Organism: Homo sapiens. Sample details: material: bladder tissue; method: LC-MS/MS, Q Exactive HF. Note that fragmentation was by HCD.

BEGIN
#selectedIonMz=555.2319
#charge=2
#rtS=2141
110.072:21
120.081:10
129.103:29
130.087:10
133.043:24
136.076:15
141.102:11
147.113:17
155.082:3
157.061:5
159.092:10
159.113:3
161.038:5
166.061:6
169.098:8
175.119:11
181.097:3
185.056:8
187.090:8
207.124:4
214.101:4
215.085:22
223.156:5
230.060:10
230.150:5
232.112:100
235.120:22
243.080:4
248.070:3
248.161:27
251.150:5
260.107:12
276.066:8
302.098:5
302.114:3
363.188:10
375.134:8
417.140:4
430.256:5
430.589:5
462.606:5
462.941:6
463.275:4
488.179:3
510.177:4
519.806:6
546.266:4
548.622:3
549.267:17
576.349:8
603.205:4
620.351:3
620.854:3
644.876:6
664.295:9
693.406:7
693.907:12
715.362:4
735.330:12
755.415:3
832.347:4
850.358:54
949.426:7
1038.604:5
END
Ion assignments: 147.113 (y1 +K) | 248.161 (y2 +T) | 363.188 (y3 +D) | 549.267 (y4 +W) | 664.295 (y5 +D) | 735.330 (y6 +A) | 850.358 (y7 +D) | 949.426 (y8 +V) | 260.107 (b2 +C[Carbamidomethyl]V) | 375.134 (b3 +D) | 129.103 (y1-H2O) | 130.087 (y1-NH3) | 230.150 (y2-H2O) | 832.347 (y7-H2O) | 133.043 (a1) | 232.112 (a2) | 302.098 (internal DAD) | 302.114 (internal DW) | 417.140 (internal DWD) | 488.179 (internal DADW) | 159.092 (immonium W)
Peptide call: C[Carbamidomethyl]VDADWDTK
Confidence in the match: 99%
Monoisotopic mass: 1108.4495 Da; Precursor error: -0.2 ppm; Intensity explained: 55%; Protein: Eukaryotic translation initiation factor 3 subunit I (EIF3I, Q13347); Protein's organism: Homo sapiens